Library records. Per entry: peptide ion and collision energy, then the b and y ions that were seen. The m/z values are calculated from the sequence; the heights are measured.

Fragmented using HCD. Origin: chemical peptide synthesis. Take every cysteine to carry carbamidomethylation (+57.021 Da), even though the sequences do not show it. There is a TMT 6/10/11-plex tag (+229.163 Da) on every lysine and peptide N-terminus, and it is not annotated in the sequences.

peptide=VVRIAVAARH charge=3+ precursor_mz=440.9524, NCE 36
1. m_z:156.077 | int:999 | id:y1
2. m_z:292.708 | int:270 | id:b3²⁺
3. m_z:329.239 | int:170 | id:b1
4. m_z:349.250 | int:20 | id:b4²⁺
5. m_z:383.215 | int:30 | id:y3
6. m_z:384.768 | int:60 | id:b5²⁺
7. m_z:428.307 | int:120 | id:b2
8. m_z:434.303 | int:100 | id:b6²⁺
9. m_z:454.252 | int:170 | id:y4
10. m_z:469.821 | int:220 | id:b7²⁺
11. m_z:496.809 | int:20 | id:y9²⁺
12. m_z:505.340 | int:240 | id:b8²⁺
13. m_z:553.320 | int:100 | id:y5
14. m_z:624.358 | int:110 | id:y6
15. m_z:737.442 | int:60 | id:y7
16. m_z:1009.672 | int:20 | id:b8

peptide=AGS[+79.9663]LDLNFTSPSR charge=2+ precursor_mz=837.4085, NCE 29
1. m_z:175.119 | int:250 | id:y1
2. m_z:301.207 | int:310 | id:b1
3. m_z:358.229 | int:190 | id:b2
4. m_z:359.204 | int:330 | id:y3
5. m_z:446.236 | int:220 | id:y4
6. m_z:525.227 | int:40 | id:b3
7. m_z:547.283 | int:160 | id:y5
8. m_z:694.352 | int:160 | id:y6
9. m_z:753.338 | int:250 | id:b5
10. m_z:808.395 | int:210 | id:y7
11. m_z:866.422 | int:100 | id:b6
12. m_z:921.479 | int:999 | id:y8
13. m_z:980.465 | int:110 | id:b7
14. m_z:1036.506 | int:190 | id:y9
15. m_z:1127.534 | int:50 | id:b8
16. m_z:1149.590 | int:370 | id:y10

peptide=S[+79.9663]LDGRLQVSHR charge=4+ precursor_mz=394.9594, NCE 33
1. m_z:156.593 | int:120 | id:y2²⁺
2. m_z:175.119 | int:450 | id:y1
3. m_z:200.109 | int:120 | id:y3²⁺
4. m_z:249.643 | int:30 | id:y4²⁺
5. m_z:312.178 | int:519 | id:y2
6. m_z:318.186 | int:190 | id:y8³⁺
7. m_z:356.528 | int:10 | id:y9³⁺
8. m_z:370.214 | int:40 | id:y6²⁺
9. m_z:397.169 | int:100 | id:b1
10. m_z:399.210 | int:999 | id:y3
11. m_z:419.705 | int:150 | id:b5²⁺
12. m_z:448.265 | int:20 | id:y7²⁺
13. m_z:476.247 | int:90 | id:b6²⁺
14. m_z:476.775 | int:380 | id:y8²⁺
15. m_z:498.278 | int:180 | id:y4
16. m_z:534.289 | int:250 | id:y9²⁺
17. m_z:540.276 | int:280 | id:b7²⁺
18. m_z:589.810 | int:10 | id:b8²⁺
19. m_z:625.280 | int:50 | id:b3
20. m_z:626.337 | int:10 | id:y5
21. m_z:739.421 | int:10 | id:y6

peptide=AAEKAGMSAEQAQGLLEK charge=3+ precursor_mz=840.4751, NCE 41
1. m_z:301.207 | int:340 | id:b1
2. m_z:372.244 | int:210 | id:b2
3. m_z:376.276 | int:999 | id:y1
4. m_z:429.776 | int:140 | id:b4²⁺
5. m_z:465.295 | int:150 | id:b5²⁺
6. m_z:493.805 | int:270 | id:b6²⁺
7. m_z:494.305 | int:130 | id:y7²⁺
8. m_z:501.287 | int:280 | id:b3
9. m_z:505.318 | int:659 | id:y2
10. m_z:559.326 | int:330 | id:b7²⁺
11. m_z:602.842 | int:470 | id:b8²⁺
12. m_z:618.402 | int:529 | id:y3
13. m_z:638.360 | int:300 | id:b9²⁺
14. m_z:702.881 | int:649 | id:b10²⁺
15. m_z:731.486 | int:150 | id:y4
16. m_z:766.911 | int:549 | id:b11²⁺
17. m_z:767.411 | int:370 | id:y12²⁺
18. m_z:788.508 | int:440 | id:y5
19. m_z:802.429 | int:160 | id:b12²⁺
20. m_z:866.459 | int:90 | id:b13²⁺
21. m_z:894.969 | int:70 | id:b14²⁺
22. m_z:916.567 | int:120 | id:y6
23. m_z:929.582 | int:50 | id:b5
24. m_z:986.604 | int:70 | id:b6
25. m_z:987.604 | int:140 | id:y7
26. m_z:1115.662 | int:40 | id:y8
27. m_z:1117.644 | int:70 | id:b7
28. m_z:1204.676 | int:40 | id:b8
29. m_z:1244.705 | int:20 | id:y9
30. m_z:1275.713 | int:30 | id:b9
31. m_z:1402.774 | int:20 | id:y11
32. m_z:1404.756 | int:70 | id:b10
33. m_z:1532.814 | int:20 | id:b11
34. m_z:1533.814 | int:20 | id:y12

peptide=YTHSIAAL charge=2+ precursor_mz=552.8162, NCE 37
1. m_z:132.102 | int:40 | id:y1
2. m_z:203.139 | int:50 | id:y2
3. m_z:359.690 | int:999 | id:b4²⁺
4. m_z:393.234 | int:220 | id:b1
5. m_z:416.232 | int:160 | id:b5²⁺
6. m_z:451.750 | int:230 | id:b6²⁺
7. m_z:487.269 | int:30 | id:b7²⁺
8. m_z:494.281 | int:120 | id:b2
9. m_z:631.340 | int:110 | id:b3
10. m_z:718.372 | int:160 | id:b4
11. m_z:831.456 | int:20 | id:b5
12. m_z:902.493 | int:10 | id:b6